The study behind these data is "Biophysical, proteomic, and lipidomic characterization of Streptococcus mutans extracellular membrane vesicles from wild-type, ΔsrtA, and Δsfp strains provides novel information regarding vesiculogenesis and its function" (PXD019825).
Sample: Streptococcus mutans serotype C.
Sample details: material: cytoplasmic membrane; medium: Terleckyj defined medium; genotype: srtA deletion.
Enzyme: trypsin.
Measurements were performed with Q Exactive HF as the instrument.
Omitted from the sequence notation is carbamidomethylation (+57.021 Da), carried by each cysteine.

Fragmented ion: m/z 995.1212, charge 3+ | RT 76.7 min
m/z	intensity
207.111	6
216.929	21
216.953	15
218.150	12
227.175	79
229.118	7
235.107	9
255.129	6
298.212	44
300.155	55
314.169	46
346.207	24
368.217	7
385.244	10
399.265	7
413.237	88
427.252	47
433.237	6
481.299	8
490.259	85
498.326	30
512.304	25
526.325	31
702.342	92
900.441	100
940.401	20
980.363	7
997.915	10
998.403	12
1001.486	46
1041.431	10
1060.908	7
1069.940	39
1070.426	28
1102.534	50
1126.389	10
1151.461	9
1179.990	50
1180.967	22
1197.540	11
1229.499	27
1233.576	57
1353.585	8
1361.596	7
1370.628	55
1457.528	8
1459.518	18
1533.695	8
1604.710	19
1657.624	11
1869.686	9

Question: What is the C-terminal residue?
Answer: Lysine, K.

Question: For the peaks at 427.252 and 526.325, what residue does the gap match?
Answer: The observed gap, 99.073, agrees with the residue mass of valine (V), 99.068.

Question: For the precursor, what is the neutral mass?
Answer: 2982.342 Da [(m/z − 1.00728) × 3].

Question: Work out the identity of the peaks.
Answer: int AY-CO at 207.111; y2 at 218.150; b2 at 227.175; int EV at 229.118; int AY at 235.107; b3 at 298.212; int AEV at 300.155; int LAE at 314.169; y4 at 346.207; int LAEV at 413.237; b4 at 427.252; y5 at 433.237; y6 at 490.259; a5 at 498.326; b5 at 526.325; y8 at 702.342; y10 at 900.441; y18^2+ at 940.401; y19^2+ at 997.915; y11 at 1001.486; y20^2+ at 1041.431; y21^2+ at 1069.940; y12 at 1102.534; y22^2+ at 1151.461; y23^2+ at 1179.990; y24^2+ at 1229.499; y13 at 1233.576; y14-NH3 at 1353.585; b13-H2O at 1361.596; y14 at 1370.628; y15 at 1533.695; y16 at 1604.710

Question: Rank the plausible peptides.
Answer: ILAEVVGYGSN[+0.9840]CDAYHMTTPTPDGSGAAK (almost certain, 98%)

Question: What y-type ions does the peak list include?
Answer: y2, y4, y5, y6, y8, y10, y11, y12, y13, y14, y15, y16, y18, y19, y20, y21, y22, y23 and y24.

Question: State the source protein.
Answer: 3-oxoacyl-[acyl-carrier-protein] synthase 2 (fabF, A0AAX1K2D4), residues 253 to 281.

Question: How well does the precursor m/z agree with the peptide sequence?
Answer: The theoretical value, m/z 995.1198, yields a relative error of +1.4 ppm.